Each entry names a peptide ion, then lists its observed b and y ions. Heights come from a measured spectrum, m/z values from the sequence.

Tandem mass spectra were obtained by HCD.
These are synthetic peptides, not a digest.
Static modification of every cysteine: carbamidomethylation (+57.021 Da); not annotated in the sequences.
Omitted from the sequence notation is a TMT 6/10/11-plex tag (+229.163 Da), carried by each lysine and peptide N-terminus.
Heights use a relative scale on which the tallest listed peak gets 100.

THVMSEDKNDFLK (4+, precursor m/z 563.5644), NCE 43
234.642 17 b2 2+
284.176 12 b3 2+
331.218 24 b1
349.696 2 b4 2+
376.276 48 y1
393.212 2 b5 2+
468.277 100 b2
489.360 30 y2
567.345 17 b3
611.882 7 y6 2+
636.428 12 y3
669.395 3 y7 2+
698.386 2 b4
733.916 3 y8 2+
750.898 2 b9 2+
751.455 3 y4
777.432 6 y9 2+
808.411 3 b10 2+
842.953 3 y10 2+
865.498 3 y5

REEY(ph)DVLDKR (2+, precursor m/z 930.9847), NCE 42
175.119 23 y1
386.271 20 b1
532.377 100 y2
644.357 8 b3
647.404 4 y3
843.929 3 b9 2+
859.556 13 y5
1002.413 14 b5
1101.482 2 b6
1214.566 4 b7
1329.593 14 b8

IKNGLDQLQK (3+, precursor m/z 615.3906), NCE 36
343.254 8 b1
350.760 5 b2 2+
376.276 23 y1
407.781 6 b3 2+
436.292 13 b4 2+
492.834 14 b5 2+
504.334 29 y2
550.347 100 b6 2+
614.377 37 b7 2+
617.418 16 y3
670.919 16 b8 2+
700.512 1 b2
734.948 10 b9 2+
745.477 29 y4
751.459 13 y9 2+
860.504 14 y5
871.577 2 b4
973.588 2 y6
984.661 2 b5
1030.609 5 y7
1099.688 9 b6
1144.652 4 y8
1227.746 4 b7
1340.830 2 b8
1468.889 1 b9

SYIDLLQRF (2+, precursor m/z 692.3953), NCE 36
317.202 13 b1
322.187 5 y2
480.266 14 b2
563.330 5 y4
593.350 11 b3
609.856 14 b8 2+
676.414 59 y5
708.377 100 b4
791.441 10 y6
821.461 49 b5
904.525 8 y7
934.545 19 b6
1062.603 11 b7
1067.588 12 y8

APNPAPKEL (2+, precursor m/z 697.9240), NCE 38
301.207 100 b1
358.231 6 y4 2+
393.750 1 y5 2+
398.260 4 b2
442.276 9 y6 2+
499.298 2 y7 2+
512.303 24 b3
547.824 5 y8 2+
567.855 6 b7 2+
609.356 3 b4
618.402 5 y3
632.377 9 b8 2+
680.393 18 b5
715.455 76 y4
786.492 6 y5
883.545 32 y6
997.588 3 y7
1094.641 29 y8